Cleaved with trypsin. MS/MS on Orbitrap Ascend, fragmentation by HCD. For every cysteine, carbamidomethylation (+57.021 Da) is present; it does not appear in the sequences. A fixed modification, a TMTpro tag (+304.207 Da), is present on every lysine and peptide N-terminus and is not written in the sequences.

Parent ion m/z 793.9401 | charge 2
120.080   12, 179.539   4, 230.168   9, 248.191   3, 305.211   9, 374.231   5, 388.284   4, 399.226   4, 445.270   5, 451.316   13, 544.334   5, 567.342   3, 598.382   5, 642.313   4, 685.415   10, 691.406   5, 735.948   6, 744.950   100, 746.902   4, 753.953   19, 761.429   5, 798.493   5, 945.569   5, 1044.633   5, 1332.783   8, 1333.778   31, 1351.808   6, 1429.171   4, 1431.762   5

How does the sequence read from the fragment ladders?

Precursor m/z 793.9401, charge 2+, neutral mass 1585.866 Da.

y ladder from the C-terminus, baseline water + proton = 19.018:
y1 451.316: +432.298 = K(+304.21)
y2 598.382: +147.066 = F
y3 685.415: +87.033 = S
y4 798.493: +113.078 = L/I
y5 945.569: +147.076 = F
y6 1044.633: +99.064 = V
Delta mass, final y ion to intact peptide (MH+): 542.24 = a stretch of undetermined residues

Reading, N- to C-terminus: [gap 542.24]VFLSFK (unresolved stretches are given as masses). L = Leu or Ile.

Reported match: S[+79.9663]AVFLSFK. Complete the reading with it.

The gap of 542.24 is [+304.2071]-S[+79.9663]A, calculated 542.243.
Calculated mass 1585.877 Da; observed 1585.866 Da.

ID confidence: near certain, 99%
Fragment matches: 451.32 [y1], 598.38 [y2], 685.42 [y3], 798.49 [y4], 945.57 [y5], 1044.63 [y6], 642.31 [b3], 445.27 [b2-H3PO4], 544.33 [b3-H3PO4], 691.41 [b4-H3PO4], 744.95 [precursor-H3PO4^2+], 120.08 [Imm-F], 305.21 [tag ion]